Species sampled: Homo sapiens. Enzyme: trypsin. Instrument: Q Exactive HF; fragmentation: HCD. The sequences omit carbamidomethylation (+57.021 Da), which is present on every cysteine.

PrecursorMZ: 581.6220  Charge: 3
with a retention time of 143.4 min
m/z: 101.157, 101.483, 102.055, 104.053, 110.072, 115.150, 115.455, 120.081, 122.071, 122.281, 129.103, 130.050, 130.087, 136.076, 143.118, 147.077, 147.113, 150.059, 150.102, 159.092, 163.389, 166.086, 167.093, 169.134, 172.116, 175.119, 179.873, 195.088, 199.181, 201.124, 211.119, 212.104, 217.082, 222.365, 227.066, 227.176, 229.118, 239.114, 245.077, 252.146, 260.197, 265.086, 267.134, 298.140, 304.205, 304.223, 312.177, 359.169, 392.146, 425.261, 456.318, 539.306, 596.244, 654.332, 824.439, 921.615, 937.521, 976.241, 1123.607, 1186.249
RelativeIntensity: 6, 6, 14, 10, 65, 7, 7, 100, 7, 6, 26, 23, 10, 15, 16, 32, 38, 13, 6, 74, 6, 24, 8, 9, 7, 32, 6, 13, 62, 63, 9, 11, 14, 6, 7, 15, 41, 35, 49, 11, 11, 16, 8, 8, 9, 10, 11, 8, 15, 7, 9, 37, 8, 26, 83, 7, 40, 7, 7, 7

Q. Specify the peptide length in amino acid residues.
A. Its length is 14 residues.

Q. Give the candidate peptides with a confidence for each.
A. VEDEFWLGLDNIHR
Chance of being right: 99%

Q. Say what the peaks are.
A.
m/z 102.055: E immonium
m/z 110.072: H immonium
m/z 120.081: F immonium
m/z 159.092: W immonium
m/z 175.119: y1
m/z 201.124: a2
m/z 217.082: internal-ED-CO
m/z 227.066: internal-ED-H2O
m/z 229.118: b2
m/z 245.077: internal-ED
m/z 312.177: y2
m/z 392.146: internal-DEF
m/z 425.261: y3
m/z 539.306: y4
m/z 654.332: y5
m/z 824.439: y7
m/z 937.521: y8
m/z 1123.607: y9

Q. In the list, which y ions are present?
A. y1, y2, y3, y4, y5, y7, y8 and y9.

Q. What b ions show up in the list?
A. b2.

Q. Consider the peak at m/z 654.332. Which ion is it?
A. The peak at m/z 654.332 is assigned to y5, which represents the last 5 residues (DNIHR), charge 1+.

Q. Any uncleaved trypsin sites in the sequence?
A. There are none.